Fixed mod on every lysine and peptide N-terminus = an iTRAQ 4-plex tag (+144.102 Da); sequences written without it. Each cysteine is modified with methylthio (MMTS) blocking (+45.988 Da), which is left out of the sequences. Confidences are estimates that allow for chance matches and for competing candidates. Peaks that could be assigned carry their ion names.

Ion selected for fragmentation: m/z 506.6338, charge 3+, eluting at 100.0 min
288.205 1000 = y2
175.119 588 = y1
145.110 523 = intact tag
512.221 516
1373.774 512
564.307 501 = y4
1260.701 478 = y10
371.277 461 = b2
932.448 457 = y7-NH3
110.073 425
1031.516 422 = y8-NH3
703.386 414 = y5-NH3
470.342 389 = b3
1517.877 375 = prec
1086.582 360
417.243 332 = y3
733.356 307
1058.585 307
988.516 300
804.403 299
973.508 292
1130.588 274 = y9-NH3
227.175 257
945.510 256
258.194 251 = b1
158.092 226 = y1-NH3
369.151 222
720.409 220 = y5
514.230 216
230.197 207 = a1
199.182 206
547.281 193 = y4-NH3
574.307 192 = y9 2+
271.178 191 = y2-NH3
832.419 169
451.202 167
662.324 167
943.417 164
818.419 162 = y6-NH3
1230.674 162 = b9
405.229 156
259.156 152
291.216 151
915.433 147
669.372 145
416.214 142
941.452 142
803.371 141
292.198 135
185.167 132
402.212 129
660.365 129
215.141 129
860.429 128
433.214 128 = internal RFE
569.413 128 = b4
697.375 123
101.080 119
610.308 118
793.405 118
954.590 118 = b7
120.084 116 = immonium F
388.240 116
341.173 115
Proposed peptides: {"ILVVNDRFELR": 0.99}
Modifications: only the fixed ones | Elemental formula: C66[13C]3H116N19[15N]O18 | Precursor mass error: -3.4 ppm | Intensity explained: 52% | Cleavages seen: 9 of 10

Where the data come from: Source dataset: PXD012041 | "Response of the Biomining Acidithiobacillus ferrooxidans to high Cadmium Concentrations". The sample was taken from Acidithiobacillus ferrooxidans ATCC 53993. Recorded for this sample: strain: ATCC 53993; material: cells; itraq mix: control (114), adapted to 100 mM CdSO4 (115), 60 min shock in 75 mM CdSO4 (116). The peptides result from digestion with trypsin. Spectra were acquired on TripleTOF 5600.